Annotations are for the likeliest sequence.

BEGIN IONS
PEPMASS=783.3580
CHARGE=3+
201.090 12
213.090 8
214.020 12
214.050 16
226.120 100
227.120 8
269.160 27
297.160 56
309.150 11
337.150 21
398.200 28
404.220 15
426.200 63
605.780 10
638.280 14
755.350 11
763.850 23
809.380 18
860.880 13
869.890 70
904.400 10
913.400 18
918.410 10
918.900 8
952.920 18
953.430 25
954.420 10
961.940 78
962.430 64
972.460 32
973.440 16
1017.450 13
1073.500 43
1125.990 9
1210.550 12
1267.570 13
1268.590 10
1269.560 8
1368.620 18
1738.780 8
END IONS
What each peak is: y3 +TQR at 404.220; y6 +NQY at 809.380; y7 +Y at 972.460; y8 +T at 1073.500; y9 +H at 1210.550; y9++ at 605.780; y10 +G at 1267.570; y11 +T at 1368.620; y13++ +GT at 763.850; y15 +PD at 1738.780; y15++ at 869.890; y16++ +S at 913.400; y17++ +P at 961.940; y21++ at 1125.990; b3 +PGA at 226.120; b4 +A at 297.160; b5 +E at 426.200; b14++ at 638.280; y13-NH3++ at 755.350; y15-H2O++ at 860.880; y16-H2O++ at 904.400; y17-H2O++ at 952.920; y17-NH3++ at 953.430; y18-H2O++ at 1017.450; b11-H2O at 962.430; a4 at 269.160; a5 at 398.200
Proposed peptide: PGAAEPSPDGTTGHTYNQYTQR, 99%
Modifications: none
Molecular formula: C99H146N30O37
Mass error: +2.4 ppm
Cleavages seen: 14 of 21
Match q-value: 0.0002
From protein: Fibronectin (Fn1, P04937)
Position in protein: 2426-2447
Taxon: Rattus norvegicus
Precursor neutral mass: 2347.052 Da

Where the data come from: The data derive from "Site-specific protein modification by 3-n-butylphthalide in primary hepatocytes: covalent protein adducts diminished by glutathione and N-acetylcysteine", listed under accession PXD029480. Sample organism: Rattus norvegicus. Digest: trypsin. The measurements were made on Q Exactive HF-X.